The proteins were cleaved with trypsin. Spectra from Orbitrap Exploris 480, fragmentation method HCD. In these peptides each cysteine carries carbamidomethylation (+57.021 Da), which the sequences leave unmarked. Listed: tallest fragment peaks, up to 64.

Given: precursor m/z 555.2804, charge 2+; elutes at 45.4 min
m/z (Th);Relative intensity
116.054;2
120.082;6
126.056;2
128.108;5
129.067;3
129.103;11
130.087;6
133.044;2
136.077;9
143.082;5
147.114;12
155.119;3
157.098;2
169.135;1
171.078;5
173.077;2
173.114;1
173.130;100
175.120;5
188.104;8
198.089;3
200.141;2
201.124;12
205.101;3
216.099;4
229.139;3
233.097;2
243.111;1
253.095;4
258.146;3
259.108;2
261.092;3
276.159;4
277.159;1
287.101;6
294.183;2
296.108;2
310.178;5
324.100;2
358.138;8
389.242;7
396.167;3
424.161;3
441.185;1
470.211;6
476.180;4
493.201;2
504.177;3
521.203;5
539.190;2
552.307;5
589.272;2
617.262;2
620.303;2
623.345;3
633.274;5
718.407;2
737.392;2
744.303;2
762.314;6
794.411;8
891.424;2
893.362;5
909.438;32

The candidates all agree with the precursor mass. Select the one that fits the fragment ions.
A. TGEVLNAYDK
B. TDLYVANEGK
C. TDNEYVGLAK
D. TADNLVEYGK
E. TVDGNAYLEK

Best fit: E
Per candidate, the matched b and y ions number 1 for A, 1 for B, 1 for C, 1 for D and 9 for E.

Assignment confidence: 0.99
Matched peaks:
- 129.103: y1-H2O
- 130.087: y1-NH3
- 136.077: imm(Y)
- 147.114: y1
- 173.130: a2
- 201.124: b2
- 243.111: int GNA
- 258.146: y2-H2O
- 276.159: y2
- 277.159: int YL
- 287.101: int DGN
- 358.138: int DGNA
- 389.242: y3
- 552.307: y4
- 623.345: y5
- 737.392: y6
- 794.411: y7
- 891.424: y8-H2O
- 909.438: y8
Apparently also in the isolation window: NTMEYCYK (2+, m/z 554.73): b2 216.099, y2 310.178, y3 470.211, y4 633.274, y5 762.314, y6 893.362